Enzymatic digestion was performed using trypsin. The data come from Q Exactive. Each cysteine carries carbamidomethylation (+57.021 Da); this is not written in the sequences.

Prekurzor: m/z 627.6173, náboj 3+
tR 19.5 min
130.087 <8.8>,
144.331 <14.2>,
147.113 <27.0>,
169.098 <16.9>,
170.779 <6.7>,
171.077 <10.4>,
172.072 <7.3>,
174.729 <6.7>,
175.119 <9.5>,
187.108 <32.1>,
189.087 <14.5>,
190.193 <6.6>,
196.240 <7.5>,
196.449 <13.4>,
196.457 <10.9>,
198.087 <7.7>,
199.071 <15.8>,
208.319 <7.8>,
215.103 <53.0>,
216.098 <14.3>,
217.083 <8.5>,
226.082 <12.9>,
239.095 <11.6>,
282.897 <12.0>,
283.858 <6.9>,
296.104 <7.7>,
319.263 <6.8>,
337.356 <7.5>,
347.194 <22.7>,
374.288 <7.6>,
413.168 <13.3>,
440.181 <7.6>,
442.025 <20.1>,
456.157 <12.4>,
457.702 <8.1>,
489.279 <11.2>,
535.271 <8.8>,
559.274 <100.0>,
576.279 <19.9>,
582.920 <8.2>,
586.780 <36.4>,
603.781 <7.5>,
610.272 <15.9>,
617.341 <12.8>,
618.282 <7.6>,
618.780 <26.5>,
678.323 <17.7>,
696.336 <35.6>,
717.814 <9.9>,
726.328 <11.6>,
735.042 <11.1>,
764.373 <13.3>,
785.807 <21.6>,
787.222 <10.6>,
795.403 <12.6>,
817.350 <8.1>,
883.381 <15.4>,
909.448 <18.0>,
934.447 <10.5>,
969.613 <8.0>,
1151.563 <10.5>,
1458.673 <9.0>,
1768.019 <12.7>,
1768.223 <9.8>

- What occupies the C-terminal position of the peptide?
  K (lysine).

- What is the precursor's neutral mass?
  A neutral mass of 1879.830 Da follows from (m/z − 1.00728) × 3.

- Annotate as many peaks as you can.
  y1 +K (147.113), y3 +AE (347.194), y5 +PD (559.274), y6 +H (696.336), y7 +V (795.403), y8 +N (909.448), y10++ +NQ (576.279), y13++ +GNE (726.328), b2 +VD (215.103), y1-NH3 (130.087), y6-H2O (678.323), y13-NH3++ (717.814), b4-NH3 (413.168), a2 (187.108), NG internal (172.072), DT-CO internal (189.087), TN-H2O internal (198.087), DT-H2O internal (199.071), TN internal (216.098), DT internal (217.083)

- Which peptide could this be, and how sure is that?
  VDTNGNENQNVHPDAEK (99%)